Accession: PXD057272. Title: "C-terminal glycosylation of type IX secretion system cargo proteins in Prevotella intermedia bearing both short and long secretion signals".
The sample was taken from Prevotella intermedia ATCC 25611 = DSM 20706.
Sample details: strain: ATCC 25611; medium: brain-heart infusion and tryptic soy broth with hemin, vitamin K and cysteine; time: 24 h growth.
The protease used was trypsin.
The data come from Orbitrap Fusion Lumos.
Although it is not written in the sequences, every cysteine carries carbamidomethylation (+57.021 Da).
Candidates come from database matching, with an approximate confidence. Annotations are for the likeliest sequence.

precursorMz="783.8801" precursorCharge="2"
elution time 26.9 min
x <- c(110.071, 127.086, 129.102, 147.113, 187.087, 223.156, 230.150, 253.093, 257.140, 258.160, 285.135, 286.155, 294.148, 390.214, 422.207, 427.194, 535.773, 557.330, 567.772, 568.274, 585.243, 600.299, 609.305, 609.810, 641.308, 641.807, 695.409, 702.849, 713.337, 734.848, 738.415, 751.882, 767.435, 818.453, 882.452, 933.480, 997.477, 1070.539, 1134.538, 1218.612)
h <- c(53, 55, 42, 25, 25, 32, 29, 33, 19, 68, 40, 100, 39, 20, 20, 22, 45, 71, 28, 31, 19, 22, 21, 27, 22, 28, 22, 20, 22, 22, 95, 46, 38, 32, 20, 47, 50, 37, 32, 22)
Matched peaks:
y1 +K: 147.113
y2 +M(ox): 294.148
y3 +Q: 422.207
y7: 882.452
y8 +D: 997.477
y9 +H: 1134.538
y9(2+): 567.772
y10(2+) +F: 641.308
b2 +VW: 286.155
y1-H2O: 129.102
y2-CH4SO: 230.150
y7-CH4SO: 818.453
y8-CH4SO: 933.480
y9-CH4SO: 1070.539
y9-CH4SO(2+): 535.773
y10-CH4SO(2+): 609.305
a2: 258.160
precursor-CH4SO(2+): 751.882
internal NFK: 390.214
immonium H: 110.071
y9(2+) iso1: 568.274
y10-CH4SO(2+) iso1: 609.810
y10(2+) iso1: 641.807
Leading candidate: VWFHDANFKQM(ox)K
Conf.: high, 99%
Modified residues: oxidation on M11
Molecular formula: C73H103N19O18S
Monoisotopic mass: 1565.7449 Da
Precursor error: +0.5 ppm
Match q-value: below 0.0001